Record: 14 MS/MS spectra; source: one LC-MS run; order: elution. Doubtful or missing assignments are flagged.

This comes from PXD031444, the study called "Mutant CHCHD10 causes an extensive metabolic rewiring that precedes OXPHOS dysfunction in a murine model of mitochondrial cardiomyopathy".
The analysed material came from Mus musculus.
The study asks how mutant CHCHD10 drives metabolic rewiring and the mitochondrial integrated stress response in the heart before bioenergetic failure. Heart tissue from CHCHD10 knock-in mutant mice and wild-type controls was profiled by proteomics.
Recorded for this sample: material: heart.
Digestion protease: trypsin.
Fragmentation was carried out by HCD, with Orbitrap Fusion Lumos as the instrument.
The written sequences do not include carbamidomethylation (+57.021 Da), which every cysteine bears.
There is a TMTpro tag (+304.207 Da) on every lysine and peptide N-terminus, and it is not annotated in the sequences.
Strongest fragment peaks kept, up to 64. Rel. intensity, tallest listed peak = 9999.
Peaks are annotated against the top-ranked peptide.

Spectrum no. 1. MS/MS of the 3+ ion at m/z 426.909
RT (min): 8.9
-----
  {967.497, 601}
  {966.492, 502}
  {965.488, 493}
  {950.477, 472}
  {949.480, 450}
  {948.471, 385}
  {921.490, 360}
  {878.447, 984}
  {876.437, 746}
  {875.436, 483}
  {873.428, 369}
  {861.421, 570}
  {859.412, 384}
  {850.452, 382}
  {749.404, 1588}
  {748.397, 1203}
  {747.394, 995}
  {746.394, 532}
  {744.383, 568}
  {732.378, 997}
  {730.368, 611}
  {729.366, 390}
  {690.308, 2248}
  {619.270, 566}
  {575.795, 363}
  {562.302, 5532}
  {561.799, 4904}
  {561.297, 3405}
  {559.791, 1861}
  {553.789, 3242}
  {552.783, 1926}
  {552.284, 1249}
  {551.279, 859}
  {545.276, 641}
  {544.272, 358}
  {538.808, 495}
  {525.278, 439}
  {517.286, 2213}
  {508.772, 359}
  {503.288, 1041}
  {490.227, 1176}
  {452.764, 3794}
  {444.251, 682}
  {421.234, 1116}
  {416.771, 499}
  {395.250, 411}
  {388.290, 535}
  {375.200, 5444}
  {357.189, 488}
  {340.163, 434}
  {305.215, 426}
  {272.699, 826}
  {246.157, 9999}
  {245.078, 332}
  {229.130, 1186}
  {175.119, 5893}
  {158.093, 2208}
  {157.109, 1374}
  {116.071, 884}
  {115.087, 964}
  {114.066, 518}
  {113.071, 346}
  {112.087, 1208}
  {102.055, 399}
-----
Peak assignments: none
Hits: no peptide assigned

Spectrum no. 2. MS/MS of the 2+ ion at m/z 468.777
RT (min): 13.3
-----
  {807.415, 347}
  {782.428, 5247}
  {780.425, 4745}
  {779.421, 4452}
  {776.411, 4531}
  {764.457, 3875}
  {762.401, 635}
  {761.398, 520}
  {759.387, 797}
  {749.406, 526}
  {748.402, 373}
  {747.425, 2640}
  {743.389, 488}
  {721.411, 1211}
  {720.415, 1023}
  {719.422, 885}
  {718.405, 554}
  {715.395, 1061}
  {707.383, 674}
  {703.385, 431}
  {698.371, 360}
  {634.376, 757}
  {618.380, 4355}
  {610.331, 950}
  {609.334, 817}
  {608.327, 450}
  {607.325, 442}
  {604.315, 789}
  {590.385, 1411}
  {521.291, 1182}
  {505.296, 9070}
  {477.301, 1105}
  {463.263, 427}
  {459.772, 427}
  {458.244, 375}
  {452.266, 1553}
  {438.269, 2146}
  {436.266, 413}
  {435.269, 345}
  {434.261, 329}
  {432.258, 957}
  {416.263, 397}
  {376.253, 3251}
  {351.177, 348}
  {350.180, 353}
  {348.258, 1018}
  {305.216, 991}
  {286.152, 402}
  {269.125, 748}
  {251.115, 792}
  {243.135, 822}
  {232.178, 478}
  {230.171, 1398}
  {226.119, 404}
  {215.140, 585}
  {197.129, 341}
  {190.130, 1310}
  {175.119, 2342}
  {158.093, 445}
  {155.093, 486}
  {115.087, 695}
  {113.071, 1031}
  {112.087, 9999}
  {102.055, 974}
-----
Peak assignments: none
Hits: unknown

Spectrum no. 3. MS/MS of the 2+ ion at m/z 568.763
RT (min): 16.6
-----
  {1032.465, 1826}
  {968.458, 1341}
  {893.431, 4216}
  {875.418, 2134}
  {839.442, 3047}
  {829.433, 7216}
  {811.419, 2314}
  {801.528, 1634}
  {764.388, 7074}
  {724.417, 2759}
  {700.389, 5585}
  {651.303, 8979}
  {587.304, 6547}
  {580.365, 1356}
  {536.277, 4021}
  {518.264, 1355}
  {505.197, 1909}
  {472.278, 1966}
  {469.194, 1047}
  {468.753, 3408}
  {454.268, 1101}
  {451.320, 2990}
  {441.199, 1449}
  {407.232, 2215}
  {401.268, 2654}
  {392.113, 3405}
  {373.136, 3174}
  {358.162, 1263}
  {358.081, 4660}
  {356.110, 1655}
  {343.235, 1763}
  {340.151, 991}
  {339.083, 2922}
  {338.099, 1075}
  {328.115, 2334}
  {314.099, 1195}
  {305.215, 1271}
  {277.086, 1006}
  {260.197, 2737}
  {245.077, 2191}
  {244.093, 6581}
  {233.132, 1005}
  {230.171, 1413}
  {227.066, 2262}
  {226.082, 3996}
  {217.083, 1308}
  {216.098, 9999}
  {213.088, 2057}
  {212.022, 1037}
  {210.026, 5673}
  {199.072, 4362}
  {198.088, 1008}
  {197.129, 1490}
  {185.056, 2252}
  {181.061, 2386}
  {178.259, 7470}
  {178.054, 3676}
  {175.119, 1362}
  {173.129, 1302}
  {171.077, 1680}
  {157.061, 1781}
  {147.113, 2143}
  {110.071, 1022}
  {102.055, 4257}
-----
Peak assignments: none
Hits: unknown

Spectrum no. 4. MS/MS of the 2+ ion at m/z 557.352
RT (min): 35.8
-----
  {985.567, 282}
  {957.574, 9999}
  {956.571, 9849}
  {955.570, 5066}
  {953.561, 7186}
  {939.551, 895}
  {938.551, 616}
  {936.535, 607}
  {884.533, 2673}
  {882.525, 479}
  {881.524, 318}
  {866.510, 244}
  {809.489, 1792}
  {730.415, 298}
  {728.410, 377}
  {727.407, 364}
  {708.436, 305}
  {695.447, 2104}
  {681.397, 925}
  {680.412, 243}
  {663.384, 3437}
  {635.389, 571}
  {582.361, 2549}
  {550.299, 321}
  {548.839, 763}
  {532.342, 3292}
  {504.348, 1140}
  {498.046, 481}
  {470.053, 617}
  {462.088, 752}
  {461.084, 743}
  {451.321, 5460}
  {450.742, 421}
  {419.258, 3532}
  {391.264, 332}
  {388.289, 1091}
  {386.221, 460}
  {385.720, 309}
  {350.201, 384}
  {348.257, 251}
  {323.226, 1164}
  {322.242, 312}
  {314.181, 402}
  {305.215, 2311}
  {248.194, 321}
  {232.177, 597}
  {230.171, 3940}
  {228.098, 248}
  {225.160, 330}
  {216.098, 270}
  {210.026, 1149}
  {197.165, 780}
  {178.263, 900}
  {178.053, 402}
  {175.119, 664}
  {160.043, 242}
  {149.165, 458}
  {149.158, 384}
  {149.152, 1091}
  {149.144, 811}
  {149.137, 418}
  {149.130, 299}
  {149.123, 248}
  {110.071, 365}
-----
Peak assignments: none
Hits: not identified

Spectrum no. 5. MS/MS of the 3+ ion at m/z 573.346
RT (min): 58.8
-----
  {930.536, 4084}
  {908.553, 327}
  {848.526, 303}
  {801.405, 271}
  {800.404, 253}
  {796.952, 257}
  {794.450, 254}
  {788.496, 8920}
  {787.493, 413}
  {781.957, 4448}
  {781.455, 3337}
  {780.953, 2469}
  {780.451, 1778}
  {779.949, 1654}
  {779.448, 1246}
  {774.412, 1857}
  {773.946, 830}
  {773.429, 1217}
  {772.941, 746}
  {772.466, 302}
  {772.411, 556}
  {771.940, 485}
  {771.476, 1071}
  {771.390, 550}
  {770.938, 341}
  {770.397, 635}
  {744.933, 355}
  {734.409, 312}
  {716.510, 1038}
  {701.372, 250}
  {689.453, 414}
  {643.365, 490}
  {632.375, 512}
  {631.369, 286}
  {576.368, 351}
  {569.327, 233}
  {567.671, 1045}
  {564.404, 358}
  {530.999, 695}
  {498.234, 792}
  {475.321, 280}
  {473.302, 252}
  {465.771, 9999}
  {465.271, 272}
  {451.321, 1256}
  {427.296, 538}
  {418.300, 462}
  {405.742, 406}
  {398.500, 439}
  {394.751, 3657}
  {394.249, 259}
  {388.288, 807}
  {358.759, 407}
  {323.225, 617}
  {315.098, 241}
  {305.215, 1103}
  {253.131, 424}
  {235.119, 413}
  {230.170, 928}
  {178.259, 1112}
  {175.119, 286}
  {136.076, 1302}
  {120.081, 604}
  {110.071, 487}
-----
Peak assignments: none
Hits: not identified

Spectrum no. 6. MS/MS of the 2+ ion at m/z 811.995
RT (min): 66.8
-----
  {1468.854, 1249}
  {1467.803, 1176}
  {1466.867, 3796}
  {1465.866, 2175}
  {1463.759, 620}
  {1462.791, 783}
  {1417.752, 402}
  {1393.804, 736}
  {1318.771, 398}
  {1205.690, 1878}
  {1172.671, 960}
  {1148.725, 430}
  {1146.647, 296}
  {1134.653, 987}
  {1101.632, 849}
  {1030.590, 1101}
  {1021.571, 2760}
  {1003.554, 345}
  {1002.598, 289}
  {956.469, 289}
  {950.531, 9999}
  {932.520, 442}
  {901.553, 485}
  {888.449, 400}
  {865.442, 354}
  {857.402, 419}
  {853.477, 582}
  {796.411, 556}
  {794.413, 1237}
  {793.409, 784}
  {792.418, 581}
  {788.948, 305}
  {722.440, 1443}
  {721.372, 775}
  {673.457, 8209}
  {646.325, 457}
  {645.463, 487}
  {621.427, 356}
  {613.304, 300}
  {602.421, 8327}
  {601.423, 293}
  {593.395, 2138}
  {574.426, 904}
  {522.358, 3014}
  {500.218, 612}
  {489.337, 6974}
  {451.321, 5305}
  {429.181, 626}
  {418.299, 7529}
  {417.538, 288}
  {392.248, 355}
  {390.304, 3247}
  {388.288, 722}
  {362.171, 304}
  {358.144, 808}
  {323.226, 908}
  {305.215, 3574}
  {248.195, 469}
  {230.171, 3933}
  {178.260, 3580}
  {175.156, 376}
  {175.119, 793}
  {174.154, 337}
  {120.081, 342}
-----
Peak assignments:
451.32 y1 +K
1021.57 y6
1134.65 y7 +I
1205.69 y8 +A
418.30 b1 +L
489.34 b2 +A
602.42 b3 +I
1172.67 b8
1003.55 y6-H2O
390.30 a1
574.43 a3
305.22 whole tag
Hits:
1) LAIDTWAPK	15%
2) LAIDTWPAK	10%
3) none of these	75%

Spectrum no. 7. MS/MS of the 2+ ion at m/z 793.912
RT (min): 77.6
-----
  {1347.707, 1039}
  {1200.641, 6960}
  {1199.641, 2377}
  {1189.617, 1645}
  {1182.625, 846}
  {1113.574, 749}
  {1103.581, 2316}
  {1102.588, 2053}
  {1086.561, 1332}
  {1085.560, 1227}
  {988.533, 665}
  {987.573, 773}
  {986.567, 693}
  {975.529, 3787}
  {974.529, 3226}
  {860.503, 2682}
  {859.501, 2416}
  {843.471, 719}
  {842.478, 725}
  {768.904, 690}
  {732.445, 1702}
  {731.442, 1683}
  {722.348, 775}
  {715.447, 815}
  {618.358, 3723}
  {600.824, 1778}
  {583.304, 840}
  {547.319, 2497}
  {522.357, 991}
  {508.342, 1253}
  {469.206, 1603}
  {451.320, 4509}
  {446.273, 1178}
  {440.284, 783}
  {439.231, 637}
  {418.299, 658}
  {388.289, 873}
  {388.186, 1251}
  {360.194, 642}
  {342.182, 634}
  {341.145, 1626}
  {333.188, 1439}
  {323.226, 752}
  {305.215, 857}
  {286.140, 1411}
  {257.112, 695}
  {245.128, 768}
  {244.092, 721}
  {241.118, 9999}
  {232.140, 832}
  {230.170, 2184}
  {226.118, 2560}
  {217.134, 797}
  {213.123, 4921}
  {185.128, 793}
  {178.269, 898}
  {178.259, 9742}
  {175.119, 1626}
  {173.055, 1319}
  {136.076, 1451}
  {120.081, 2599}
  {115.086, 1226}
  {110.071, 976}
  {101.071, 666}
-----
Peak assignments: none
Hits: not identified

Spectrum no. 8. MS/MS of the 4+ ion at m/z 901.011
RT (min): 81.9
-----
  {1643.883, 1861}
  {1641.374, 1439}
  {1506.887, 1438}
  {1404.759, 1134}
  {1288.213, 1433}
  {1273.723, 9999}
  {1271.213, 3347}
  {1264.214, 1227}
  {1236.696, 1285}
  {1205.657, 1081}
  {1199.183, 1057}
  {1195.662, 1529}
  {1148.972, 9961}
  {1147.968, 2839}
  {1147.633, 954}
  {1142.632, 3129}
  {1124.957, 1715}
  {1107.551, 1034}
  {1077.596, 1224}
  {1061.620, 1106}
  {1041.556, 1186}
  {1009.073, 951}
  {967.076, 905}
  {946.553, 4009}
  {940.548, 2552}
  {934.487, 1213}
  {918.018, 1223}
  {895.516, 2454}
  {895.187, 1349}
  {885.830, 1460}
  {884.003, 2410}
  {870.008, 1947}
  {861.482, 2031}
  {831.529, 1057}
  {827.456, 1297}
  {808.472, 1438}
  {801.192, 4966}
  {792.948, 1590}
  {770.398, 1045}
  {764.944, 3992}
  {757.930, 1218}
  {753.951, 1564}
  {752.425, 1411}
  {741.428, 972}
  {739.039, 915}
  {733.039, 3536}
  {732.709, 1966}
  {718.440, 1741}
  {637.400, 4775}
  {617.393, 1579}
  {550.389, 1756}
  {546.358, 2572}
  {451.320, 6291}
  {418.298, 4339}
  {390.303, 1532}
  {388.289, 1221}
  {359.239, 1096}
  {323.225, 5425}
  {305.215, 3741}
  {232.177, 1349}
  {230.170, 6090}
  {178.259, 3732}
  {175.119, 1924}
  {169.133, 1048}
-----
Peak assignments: none
Hits: unknown

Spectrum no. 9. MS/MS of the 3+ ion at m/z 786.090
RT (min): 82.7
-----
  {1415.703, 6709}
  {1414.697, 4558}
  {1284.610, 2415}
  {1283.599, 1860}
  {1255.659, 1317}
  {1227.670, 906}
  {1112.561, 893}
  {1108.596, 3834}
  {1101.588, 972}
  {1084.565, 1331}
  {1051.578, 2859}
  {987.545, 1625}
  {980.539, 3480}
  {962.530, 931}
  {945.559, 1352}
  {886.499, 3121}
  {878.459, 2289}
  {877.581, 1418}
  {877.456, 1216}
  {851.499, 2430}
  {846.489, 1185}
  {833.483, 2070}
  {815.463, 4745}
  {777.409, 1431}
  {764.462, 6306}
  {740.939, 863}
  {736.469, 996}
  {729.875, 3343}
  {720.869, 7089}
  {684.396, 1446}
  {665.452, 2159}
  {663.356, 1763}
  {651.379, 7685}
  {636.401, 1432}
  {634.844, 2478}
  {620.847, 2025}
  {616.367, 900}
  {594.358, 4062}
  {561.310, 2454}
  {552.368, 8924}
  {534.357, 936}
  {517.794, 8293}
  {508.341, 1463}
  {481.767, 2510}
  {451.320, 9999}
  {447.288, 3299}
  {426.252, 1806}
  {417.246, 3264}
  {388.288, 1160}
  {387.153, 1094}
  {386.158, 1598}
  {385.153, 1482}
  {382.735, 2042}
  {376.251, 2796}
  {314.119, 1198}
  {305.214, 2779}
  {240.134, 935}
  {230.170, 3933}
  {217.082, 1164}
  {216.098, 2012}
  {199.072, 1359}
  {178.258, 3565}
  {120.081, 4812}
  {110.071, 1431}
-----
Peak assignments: none
Hits: unknown

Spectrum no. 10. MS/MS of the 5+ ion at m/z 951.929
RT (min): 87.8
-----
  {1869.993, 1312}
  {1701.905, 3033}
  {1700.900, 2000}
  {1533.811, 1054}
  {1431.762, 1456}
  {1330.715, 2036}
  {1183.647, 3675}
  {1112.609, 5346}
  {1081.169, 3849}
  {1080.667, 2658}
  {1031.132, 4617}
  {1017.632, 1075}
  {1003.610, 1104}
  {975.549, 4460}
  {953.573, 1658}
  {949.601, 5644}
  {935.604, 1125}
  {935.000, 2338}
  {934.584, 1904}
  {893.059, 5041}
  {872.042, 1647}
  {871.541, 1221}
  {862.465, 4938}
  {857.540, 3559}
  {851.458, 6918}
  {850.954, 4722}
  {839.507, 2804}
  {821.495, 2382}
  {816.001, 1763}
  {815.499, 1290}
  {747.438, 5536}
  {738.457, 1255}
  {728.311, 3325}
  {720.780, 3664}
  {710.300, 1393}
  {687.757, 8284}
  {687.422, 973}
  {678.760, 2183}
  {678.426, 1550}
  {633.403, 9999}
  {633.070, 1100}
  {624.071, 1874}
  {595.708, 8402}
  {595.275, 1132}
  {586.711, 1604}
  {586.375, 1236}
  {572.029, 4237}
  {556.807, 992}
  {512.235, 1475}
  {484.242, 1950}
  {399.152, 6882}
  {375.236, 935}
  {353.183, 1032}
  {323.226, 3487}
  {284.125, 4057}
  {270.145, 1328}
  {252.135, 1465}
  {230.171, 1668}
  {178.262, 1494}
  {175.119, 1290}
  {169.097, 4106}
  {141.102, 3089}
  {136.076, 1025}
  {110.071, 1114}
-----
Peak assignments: none
Hits: unknown

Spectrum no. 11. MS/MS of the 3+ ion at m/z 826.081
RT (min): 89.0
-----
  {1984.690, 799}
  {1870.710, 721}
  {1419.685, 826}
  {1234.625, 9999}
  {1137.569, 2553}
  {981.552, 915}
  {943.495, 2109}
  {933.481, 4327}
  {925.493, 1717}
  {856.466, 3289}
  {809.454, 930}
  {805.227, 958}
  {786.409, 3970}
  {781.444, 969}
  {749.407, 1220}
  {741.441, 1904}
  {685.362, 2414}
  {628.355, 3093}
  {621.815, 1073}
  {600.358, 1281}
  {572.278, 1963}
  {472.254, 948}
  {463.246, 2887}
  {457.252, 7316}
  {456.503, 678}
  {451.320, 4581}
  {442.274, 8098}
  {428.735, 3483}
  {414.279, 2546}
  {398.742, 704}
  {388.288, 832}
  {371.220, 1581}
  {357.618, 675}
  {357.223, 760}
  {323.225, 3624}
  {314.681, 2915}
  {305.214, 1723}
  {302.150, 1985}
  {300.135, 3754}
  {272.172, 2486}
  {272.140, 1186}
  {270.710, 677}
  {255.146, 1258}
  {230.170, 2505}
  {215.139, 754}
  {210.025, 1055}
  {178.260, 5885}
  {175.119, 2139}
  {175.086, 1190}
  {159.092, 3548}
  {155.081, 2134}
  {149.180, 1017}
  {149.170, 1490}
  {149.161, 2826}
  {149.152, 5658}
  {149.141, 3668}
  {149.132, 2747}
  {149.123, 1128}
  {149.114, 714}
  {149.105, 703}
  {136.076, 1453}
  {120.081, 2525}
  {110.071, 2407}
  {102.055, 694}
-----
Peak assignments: none
Hits: no peptide assigned

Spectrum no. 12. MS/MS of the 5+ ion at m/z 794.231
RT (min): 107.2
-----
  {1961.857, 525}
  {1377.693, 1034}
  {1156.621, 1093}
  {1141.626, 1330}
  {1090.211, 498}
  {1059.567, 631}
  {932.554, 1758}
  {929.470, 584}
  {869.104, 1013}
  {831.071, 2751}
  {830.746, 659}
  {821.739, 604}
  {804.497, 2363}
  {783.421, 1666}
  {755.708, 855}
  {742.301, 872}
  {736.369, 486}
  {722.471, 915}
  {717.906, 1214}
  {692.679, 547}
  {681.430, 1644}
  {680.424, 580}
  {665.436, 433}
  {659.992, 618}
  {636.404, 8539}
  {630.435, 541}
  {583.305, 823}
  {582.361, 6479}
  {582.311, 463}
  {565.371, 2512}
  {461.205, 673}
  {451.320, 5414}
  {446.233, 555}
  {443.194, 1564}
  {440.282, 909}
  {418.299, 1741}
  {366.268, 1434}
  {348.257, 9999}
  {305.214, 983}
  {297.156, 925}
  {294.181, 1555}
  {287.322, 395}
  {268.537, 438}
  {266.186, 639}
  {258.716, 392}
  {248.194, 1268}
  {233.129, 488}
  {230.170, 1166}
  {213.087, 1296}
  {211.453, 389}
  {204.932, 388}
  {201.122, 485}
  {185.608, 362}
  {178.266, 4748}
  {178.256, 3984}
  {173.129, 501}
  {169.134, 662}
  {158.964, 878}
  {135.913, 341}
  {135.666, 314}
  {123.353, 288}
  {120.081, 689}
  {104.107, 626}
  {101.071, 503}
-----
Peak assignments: none
Hits: no reliable match

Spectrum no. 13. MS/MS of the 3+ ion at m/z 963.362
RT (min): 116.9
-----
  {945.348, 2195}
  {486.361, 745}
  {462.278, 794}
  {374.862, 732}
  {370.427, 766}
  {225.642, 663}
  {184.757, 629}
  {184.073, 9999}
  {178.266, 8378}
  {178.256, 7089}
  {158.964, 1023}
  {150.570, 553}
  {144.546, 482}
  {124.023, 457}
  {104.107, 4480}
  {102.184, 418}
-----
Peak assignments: none
Hits: unassigned

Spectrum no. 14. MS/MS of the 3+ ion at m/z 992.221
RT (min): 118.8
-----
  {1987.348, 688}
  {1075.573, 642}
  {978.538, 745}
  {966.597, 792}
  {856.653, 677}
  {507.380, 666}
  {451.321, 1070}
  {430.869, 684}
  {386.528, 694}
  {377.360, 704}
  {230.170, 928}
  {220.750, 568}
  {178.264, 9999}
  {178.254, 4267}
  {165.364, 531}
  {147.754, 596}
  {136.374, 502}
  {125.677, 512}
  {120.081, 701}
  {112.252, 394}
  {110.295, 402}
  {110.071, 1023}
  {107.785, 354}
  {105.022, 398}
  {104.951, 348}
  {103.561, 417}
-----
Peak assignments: none
Hits: unknown